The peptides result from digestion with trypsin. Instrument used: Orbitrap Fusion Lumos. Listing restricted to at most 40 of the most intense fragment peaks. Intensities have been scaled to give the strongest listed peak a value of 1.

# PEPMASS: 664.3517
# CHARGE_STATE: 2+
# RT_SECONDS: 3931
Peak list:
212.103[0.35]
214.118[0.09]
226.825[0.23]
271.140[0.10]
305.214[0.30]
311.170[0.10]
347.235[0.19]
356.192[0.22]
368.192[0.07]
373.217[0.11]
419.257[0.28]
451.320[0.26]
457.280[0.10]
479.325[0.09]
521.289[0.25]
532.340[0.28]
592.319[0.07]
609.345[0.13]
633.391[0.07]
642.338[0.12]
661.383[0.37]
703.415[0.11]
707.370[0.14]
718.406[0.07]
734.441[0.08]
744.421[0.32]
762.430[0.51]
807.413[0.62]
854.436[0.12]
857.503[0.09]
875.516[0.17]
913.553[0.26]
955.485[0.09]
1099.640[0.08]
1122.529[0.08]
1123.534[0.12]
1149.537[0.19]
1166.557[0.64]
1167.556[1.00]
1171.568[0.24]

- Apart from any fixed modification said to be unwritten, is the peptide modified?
  Yes. Reportable: a TMTpro tag on the N-terminus.

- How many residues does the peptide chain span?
  8 residues in total.

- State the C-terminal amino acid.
  It is arginine (R).

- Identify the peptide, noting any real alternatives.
  [TMTpro]-TDWFTPTR
Confidence: probable
Close rivals: n/a

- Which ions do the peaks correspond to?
  373.217 = y3+; 311.170 = y5++; 807.413 = y6+; 521.289 = b2+; 707.370 = b3+; 854.436 = b4+; 955.485 = b5+; 356.192 = y3-NH3+; 305.214 = intact tag

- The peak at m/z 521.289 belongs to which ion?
  That's b2+ at m/z 521.289, in other words the first 2 residues (TD), charge 1+.

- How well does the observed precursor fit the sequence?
  A theoretical m/z of 664.3519 puts the error at -0.3 ppm.

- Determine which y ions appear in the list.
  y3, y5 and y6.